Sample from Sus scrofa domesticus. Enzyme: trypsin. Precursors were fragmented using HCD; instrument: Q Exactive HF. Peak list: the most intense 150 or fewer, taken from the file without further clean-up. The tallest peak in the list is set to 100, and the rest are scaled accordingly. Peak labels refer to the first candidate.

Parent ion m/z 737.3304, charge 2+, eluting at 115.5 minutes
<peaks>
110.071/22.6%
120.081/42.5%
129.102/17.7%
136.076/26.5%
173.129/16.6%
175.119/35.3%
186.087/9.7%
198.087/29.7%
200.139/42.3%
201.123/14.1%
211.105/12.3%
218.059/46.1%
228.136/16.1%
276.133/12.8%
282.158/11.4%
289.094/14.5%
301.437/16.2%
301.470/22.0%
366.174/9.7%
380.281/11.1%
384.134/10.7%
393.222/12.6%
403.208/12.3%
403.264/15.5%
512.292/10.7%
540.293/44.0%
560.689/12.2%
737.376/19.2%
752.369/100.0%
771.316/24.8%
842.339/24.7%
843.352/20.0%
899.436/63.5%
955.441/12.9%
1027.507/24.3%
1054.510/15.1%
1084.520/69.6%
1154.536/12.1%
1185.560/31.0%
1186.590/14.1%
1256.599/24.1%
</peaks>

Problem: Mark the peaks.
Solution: 175.119 y1 +R | 393.222 y3 +FA | 540.293 y4 +F | 752.369 y6 +PD | 899.436 y7 +F | 1027.507 y8 +Q | 1084.520 y9 +G | 1185.560 y10 +T | 1256.599 y11 +A | 218.059 b2 +GC(+57.02) | 289.094 b3 +A | 186.087 internal GQ | 276.133 internal QF | 120.081 imm. F

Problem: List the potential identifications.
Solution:
1. GC(+57.02)ATGQFPDFFAR | almost certain, 99%

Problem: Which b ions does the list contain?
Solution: b2 and b3.

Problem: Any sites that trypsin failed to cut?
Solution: None.

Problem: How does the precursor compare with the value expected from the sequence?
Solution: Against the calculated m/z of 737.3326, the error is -3.0 ppm.

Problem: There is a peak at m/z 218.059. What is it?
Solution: The identity of the m/z 218.059 peak is b2: the first 2 residues (GC), charge 1+.